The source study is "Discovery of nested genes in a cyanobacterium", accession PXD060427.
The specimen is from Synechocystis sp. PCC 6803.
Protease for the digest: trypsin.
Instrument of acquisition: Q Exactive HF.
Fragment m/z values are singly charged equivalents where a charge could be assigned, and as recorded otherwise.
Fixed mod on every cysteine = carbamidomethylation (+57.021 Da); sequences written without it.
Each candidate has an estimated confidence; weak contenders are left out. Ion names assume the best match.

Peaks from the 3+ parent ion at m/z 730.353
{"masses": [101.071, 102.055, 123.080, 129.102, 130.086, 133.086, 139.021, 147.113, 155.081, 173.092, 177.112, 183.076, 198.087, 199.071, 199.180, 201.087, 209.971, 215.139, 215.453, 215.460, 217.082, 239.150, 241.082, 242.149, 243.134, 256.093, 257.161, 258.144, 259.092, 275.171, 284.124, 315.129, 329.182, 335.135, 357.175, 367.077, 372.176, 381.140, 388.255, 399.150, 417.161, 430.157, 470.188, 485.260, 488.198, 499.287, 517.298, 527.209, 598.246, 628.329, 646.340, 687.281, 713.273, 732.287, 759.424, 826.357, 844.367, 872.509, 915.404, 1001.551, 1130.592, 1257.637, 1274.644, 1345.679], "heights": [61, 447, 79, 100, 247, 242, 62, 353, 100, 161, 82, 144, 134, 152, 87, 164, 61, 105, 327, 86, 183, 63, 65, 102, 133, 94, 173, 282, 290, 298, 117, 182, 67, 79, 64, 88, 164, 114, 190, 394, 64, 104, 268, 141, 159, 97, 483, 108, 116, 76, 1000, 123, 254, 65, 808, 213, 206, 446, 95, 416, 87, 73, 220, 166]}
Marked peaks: {"147.113": "y1+ +K", "275.171": "y2+ +Q", "388.255": "y3+ +I", "517.298": "y4+ +E", "646.340": "y5+ +E", "759.424": "y6+ +I", "872.509": "y7+ +L", "1001.551": "y8+ +E", "1130.592": "y9+ +E", "1274.644": "y11+ +GS", "1345.679": "y12+ +A", "201.087": "b2+ +EA", "417.161": "b4+ +TD", "488.198": "b5+ +A", "844.367": "b9+", "915.404": "b10+ +A", "129.102": "y1-H2O+", "130.086": "y1-NH3+", "257.161": "y2-H2O+", "258.144": "y2-NH3+", "499.287": "y4-H2O+", "628.329": "y5-H2O+", "183.076": "b2-H2O+", "284.124": "b3-H2O+", "399.150": "b4-H2O+", "470.188": "b5-H2O+", "527.209": "b6-H2O+", "598.246": "b7-H2O+", "713.273": "b8-H2O+", "826.357": "b9-H2O+", "102.055": "a1+", "173.092": "a2+", "199.071": "int. TD-H2O", "215.139": "int. EL-CO", "217.082": "int. TD", "241.082": "int. EE-H2O", "242.149": "int. IQ", "243.134": "int. EL", "259.092": "int. EE", "315.129": "int. DAGA", "329.182": "int. IAGS", "357.175": "int. GADI", "372.176": "int. EEL", "485.260": "int. EELI", "101.071": "immonium Q"}
Possible identities:
* EATDAGADIAGSEELIEEIQK	confident
Modified residues: none
Intensity explained: 83%
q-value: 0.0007